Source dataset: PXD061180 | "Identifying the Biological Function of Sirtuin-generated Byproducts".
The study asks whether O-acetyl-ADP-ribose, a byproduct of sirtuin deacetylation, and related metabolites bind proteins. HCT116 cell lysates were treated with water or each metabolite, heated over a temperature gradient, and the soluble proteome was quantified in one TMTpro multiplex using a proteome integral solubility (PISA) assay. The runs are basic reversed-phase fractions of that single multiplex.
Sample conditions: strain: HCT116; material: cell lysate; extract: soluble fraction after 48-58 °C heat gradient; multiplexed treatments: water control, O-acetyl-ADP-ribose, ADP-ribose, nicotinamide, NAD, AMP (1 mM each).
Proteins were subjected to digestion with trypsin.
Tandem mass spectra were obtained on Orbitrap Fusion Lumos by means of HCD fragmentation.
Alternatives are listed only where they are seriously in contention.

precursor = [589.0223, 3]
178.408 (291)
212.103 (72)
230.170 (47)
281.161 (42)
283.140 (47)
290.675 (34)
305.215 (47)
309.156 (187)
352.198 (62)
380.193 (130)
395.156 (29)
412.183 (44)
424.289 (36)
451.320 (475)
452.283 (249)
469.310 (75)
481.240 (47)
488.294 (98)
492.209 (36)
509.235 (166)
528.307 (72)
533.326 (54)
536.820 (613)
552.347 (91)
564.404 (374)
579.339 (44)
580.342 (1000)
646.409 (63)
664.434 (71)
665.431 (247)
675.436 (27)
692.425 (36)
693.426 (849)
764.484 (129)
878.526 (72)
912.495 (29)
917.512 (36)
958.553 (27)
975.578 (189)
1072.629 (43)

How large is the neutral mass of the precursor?
(m/z − 1.00728) × 3 = 1764.045 Da.

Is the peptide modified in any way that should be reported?
Yes, specifically a TMTpro tag on the N-terminus and a TMTpro tag on K10.

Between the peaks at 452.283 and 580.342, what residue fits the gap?
Here the gap is 128.059, a match for glutamine (Q) with its residue mass of 128.059.

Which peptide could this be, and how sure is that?
(+304.21)-FQIPPNAELK(+304.21)
Reliability: almost certain, 99%

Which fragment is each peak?
580.34  b2
693.43  b3
536.82  y7^2+
451.32  y1
564.40  y2
452.28  b1
665.43  a3
975.58  y6
309.16  PPN internal
509.24  PPNAE internal
380.19  PPNA internal
764.48  y4
488.29  y6^2+
552.35  a2
212.10  PN internal
878.53  y5
528.31  y7-17^2+
283.14  PNA internal
305.22  intact tag
412.18  PNAE internal
424.29  a1
958.55  y6-17
675.44  y3-18

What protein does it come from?
Peptidyl-prolyl cis-trans isomerase FKBP4 (FKBP4, Q02790), residues 235 to 244.

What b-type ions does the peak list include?
b1, b2 and b3.